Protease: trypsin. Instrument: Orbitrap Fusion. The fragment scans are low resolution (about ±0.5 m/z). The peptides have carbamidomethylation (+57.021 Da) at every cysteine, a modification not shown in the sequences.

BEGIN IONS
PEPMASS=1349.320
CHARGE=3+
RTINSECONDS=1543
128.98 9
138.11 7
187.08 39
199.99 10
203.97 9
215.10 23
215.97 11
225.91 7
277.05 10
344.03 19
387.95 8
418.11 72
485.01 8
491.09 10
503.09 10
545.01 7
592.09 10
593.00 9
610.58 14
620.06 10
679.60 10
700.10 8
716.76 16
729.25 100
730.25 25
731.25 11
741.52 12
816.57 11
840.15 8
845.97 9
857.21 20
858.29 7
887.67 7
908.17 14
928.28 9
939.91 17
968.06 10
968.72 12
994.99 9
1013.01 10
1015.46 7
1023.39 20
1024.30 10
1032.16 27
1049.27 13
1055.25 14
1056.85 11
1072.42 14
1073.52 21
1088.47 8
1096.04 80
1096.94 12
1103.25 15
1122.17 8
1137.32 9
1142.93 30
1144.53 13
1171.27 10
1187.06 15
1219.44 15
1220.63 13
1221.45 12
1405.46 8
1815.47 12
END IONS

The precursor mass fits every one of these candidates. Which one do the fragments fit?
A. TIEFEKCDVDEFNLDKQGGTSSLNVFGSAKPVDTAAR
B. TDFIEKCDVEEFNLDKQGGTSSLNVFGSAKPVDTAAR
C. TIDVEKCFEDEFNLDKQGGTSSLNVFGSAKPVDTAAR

Option A.

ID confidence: 0.99
Peaks accounted for: a2 = 187.08, b2 = 215.10, b3 = 344.03, y4 = 418.11, b4 = 491.09, a5 = 592.09, b5 = 620.06, y14++ = 716.76, y7 = 729.25, y8-NH3 = 840.15, y8 = 857.21, y8 M+1 = 858.29, b7 = 908.17, y9 or b15++ = 928.28, y19++ = 939.91, y20++ = 968.06, y10 = 1015.46, b8 = 1023.39, b8 M+1 = 1024.30, y21++ = 1032.16, b17++ = 1056.85, y11 = 1072.42, y22++ = 1096.04, b9 = 1122.17, y32+++ = 1142.93, y23-H2O++ = 1144.53, y12 or b10-H2O = 1219.44